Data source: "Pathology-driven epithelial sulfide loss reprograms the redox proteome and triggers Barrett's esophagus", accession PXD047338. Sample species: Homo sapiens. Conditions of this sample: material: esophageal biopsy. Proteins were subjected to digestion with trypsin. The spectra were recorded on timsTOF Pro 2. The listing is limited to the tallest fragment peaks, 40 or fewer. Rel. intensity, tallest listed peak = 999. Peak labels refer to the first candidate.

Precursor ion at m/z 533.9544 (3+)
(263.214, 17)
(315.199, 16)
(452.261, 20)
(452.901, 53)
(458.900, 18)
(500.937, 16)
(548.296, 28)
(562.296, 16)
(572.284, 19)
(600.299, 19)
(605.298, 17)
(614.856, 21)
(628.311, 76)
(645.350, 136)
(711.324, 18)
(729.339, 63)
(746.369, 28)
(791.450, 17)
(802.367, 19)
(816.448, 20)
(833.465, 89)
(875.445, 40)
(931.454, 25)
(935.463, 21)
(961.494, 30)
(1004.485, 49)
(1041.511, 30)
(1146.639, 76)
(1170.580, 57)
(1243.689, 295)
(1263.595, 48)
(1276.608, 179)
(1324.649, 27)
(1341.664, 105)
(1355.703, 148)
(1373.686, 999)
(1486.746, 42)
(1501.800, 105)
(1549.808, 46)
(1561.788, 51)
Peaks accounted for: 1373.686 (y13); 1276.608 (y12); 1355.703 (y13-H2O); 645.350 (y6); 1004.485 (y9); 1486.746 (y14); 875.445 (y8); 548.296 (y5)
Call: IIPGSKEETPSKEGK
ID confidence: good
Monoisotopic mass: 1598.8516 Da | Bond coverage: 7 of 14 | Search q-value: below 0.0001 | Protein: MAGUK p55 subfamily member 7 (MPP7, Q5T2T1) | Taxon: Homo sapiens | Neutral mass: 1598.841 Da | Order not fixed by the main ion series: G4-K6, E8-T9, S11-K15